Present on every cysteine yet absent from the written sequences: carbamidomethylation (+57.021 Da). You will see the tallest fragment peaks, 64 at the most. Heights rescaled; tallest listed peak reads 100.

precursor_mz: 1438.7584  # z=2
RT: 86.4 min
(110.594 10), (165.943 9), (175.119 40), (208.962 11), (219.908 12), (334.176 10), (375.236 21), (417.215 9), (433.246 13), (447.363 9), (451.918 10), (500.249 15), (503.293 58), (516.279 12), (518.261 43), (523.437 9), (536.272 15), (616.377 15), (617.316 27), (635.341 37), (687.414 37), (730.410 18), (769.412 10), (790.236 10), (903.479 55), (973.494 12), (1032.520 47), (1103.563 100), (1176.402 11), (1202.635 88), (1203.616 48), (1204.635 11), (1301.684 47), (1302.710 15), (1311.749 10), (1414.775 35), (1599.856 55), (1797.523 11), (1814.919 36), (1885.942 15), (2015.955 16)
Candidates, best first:
#1 TTVAYVINEASQGQLVVAESEALQSLR [0.99]
Modified residues: none
Calculated monoisotopic mass: 2875.4927 Da
Precursor error: +3.3 ppm
Matched intensity: 70%
Source protein: Mitogen-activated protein kinase kinase kinase 5 (MAP3K5, Q99683)
Location: 91-117
Species: Homo sapiens
Stretches of unproven order: T1-Y5, I7-Q12, G13-Q14, S20-E21, S25-L26
Explained peaks:
mz,ion
175.119,y1 +R
375.236,y3 +SL
503.293,y4 +Q
616.377,y5 +L
687.414,y6 +A
903.479,y8 +SE
1032.520,y9 +E
1103.563,y10 +A
1202.635,y11 +V
1301.684,y12 +V
1414.775,y13 +L
1599.856,y15 +GQ
536.272,b5
635.341,b6 +V
518.261,b5-H2O
730.410,b7-H2O
973.494,b9-H2O
334.176,int(VAY)
433.246,int(VAYV)

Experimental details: The sample comes from Homo sapiens. Sample details: tag: HA. The protein sample was treated with trypsin for digestion. Fragmentation was carried out by HCD.